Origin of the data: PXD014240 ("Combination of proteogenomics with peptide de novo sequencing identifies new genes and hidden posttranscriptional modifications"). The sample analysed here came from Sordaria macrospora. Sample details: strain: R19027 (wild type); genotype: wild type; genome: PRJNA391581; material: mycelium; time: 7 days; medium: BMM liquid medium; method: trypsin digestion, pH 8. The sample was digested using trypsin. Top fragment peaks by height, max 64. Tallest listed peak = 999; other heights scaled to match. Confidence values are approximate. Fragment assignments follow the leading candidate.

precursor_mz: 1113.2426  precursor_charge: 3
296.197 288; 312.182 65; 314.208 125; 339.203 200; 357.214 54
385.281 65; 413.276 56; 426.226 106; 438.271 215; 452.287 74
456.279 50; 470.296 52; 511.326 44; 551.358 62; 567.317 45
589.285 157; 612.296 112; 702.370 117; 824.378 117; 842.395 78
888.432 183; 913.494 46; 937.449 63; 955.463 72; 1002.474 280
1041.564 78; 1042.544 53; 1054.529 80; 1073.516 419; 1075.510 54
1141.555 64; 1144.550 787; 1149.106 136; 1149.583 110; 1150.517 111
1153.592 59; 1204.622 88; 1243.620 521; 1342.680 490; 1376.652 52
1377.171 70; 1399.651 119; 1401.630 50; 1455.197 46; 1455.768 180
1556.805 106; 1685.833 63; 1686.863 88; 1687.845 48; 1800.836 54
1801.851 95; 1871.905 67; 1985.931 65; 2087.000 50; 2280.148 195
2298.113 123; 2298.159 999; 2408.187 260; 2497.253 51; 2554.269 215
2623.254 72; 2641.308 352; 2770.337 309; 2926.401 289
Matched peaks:
312.182,y2 +HR
426.226,y3 +N
589.285,y4 +Y
702.370,y5 +I
888.432,y7 +GE
1002.474,y8 +N
1073.516,y9 +A
1144.550,y10 +A
1243.620,y11 +V
1342.680,y12 +V
1455.768,y13 +I
1556.805,y14 +T
1685.833,y15 +E
1871.905,y17 +AD
1985.931,y18 +N
2087.000,y19 +T
314.208,b3 +LSI
413.276,b4 +V
470.296,b5 +G
913.494,b10
1041.564,b11 +Q
2280.148,y21-NH3
2408.187,y22-NH3
2623.254,y25-NH3
1376.652,y26-NH3²⁺
296.197,b3-H2O
452.287,b5-H2O
551.358,b6-H2O
385.281,a4
339.203,internal-QPL
357.214,internal-SIVG
612.296,internal-PLTNAD
Call: LSIVGVESGAQPLTNADETIVVAANGEIYNHR
Estimated confidence: 99%
Also possible: none in contention
PTMs: none; Protein: asparagine synthase (glutamine-hydrolyzing) (SMACR_05583, A0A8S8ZE15); Protein positions: 50-81; Measured neutral mass: 3336.706 Da; Order taken from the database: L1-I3, V6-A10, P12-L13, A16-D17, G26-E27, H31-R32